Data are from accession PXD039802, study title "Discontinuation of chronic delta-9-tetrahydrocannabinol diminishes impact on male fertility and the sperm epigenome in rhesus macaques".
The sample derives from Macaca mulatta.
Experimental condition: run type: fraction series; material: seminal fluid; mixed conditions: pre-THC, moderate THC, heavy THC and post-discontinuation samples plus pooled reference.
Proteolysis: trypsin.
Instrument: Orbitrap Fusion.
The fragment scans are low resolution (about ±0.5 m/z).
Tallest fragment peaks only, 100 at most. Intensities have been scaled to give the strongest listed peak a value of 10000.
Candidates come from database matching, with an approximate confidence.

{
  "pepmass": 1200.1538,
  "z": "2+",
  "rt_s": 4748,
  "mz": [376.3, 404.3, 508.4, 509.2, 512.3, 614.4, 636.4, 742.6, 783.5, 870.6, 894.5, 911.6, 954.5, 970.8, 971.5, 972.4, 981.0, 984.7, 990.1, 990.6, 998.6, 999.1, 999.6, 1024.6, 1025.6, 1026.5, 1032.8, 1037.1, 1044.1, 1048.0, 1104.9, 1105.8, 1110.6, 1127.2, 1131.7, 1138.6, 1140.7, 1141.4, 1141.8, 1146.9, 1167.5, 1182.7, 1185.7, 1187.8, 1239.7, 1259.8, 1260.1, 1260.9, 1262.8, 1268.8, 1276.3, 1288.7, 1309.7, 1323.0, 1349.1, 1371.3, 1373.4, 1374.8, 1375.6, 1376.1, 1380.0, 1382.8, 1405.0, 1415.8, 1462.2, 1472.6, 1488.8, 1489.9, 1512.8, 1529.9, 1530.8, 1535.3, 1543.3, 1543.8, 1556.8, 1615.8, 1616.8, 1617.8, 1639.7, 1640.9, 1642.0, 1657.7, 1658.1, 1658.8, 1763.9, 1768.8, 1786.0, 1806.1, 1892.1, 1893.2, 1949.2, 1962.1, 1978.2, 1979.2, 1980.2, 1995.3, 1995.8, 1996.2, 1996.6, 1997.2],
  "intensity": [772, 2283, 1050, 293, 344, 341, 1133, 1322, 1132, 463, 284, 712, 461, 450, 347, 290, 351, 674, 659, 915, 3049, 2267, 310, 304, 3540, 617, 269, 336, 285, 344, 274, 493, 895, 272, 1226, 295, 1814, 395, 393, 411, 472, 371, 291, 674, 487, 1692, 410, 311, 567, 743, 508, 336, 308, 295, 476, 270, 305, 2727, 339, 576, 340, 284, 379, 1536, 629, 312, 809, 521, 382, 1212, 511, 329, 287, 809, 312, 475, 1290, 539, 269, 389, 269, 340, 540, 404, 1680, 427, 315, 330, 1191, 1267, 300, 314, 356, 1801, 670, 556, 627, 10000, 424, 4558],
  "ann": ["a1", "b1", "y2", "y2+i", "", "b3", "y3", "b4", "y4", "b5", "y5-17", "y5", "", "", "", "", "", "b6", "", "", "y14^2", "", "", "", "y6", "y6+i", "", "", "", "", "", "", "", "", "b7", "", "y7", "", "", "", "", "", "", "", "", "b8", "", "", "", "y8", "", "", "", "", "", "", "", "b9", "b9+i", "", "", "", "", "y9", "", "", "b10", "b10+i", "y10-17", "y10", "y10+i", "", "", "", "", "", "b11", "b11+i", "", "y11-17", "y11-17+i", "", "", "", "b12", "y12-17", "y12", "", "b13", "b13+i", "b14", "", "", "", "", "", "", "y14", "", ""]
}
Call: (+304.21)-VPLQQNFQDNQFQGK(+304.21) (confidence 0.99)
Mods: a TMTpro tag on the N-terminus and a TMTpro tag on K15; Calculated monoisotopic mass: 2398.2890 Da; Intensity explained: 59%; Bond coverage: 13 of 14